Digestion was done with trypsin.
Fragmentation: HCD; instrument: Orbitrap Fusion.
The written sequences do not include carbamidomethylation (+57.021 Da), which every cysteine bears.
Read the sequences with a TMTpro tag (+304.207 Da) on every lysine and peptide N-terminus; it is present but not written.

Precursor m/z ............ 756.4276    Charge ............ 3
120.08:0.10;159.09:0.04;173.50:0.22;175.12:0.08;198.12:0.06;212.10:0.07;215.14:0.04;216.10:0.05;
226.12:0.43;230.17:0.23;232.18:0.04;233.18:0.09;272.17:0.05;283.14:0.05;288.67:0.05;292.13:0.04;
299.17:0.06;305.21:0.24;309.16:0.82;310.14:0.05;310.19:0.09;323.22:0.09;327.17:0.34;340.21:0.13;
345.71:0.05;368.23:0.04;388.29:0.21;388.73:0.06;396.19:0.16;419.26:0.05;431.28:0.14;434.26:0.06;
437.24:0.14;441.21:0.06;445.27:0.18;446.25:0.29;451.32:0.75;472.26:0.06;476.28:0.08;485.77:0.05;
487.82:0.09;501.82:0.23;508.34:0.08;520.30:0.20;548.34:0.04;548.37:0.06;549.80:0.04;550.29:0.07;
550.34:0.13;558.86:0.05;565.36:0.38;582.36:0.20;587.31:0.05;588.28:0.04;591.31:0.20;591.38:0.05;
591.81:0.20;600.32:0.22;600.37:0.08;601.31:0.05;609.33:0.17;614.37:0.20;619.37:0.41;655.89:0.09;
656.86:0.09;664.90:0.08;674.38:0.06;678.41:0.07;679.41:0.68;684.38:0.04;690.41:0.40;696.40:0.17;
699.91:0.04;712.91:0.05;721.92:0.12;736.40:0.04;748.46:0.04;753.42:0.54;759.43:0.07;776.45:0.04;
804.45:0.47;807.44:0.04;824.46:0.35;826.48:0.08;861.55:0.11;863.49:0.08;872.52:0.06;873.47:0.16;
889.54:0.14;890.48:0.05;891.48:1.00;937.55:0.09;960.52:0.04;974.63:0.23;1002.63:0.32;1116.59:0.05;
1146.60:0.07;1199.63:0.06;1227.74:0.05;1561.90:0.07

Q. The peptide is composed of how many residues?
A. The peptide is 16 residues long.

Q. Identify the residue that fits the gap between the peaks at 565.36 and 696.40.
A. The observed gap, 131.04, agrees with the residue mass of methionine (M), 131.04.

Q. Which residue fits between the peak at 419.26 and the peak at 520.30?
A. With a residue mass of 101.05, threonine (T) matches the gap of 101.04.

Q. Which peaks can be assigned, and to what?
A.
- y1 +K, 451.32
- y2 +N, 565.36
- y3 +M, 696.40
- y4 +G, 753.42
- y5 +A, 824.46
- y6 +L, 937.55
- b1 +N, 419.26
- b2 +T, 520.30
- b3 +V, 619.37
- b4 +A, 690.41
- b5 +N, 804.45
- b6 +S, 891.48
- b8 +PQ, 1116.59
- y2-NH3, 548.34
- y4-NH3, 736.40
- y5-NH3, 807.44
- b6-H2O, 873.47
- b9-H2O, 1199.63
- a3, 591.38
- a5, 776.45
- a6, 863.49
- int(PQT-H2O), 309.16
- int(PQT), 327.17
- intact tag, 305.21

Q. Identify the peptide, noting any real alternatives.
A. NTVANSPQTLLAGMNK
Confidence: 99%